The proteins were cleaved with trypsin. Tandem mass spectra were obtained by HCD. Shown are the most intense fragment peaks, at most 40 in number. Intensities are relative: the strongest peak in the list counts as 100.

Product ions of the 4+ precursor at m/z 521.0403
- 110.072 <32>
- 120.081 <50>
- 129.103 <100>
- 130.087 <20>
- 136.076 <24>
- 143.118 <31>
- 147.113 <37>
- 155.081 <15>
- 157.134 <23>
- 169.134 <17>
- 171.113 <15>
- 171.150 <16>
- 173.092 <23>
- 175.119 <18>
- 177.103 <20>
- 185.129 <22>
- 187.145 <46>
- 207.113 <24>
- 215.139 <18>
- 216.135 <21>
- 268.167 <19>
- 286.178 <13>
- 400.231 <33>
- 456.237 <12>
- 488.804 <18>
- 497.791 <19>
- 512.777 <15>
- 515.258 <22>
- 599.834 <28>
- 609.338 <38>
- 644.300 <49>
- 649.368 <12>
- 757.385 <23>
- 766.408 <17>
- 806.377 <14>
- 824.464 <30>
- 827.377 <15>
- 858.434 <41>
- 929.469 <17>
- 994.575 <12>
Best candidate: EATSKPVAVGFGISKPEHVK
Certainty: probable
Molecular formula: C94H153N25O28; Monoisotopic mass: 2080.1317 Da; Precursor neutral mass: 2080.132 Da; Order not shown by the fragments: E1-A8, G10-F11, G12-I13, S14-K15, P16-V19
Peaks accounted for: 129.103 is y1-H2O | 120.081 is Imm-F | 609.338 is y5 | 147.113 is y1 | 110.072 is Imm-H | 824.464 is y7 | 599.834 is y11(2+) | 173.092 is a2 | 130.087 is y1-NH3 | 268.167 is internal PVA | 497.791 is y9(2+) | 766.408 is b8-H2O | 649.368 is y12(2+) | 994.575 is y9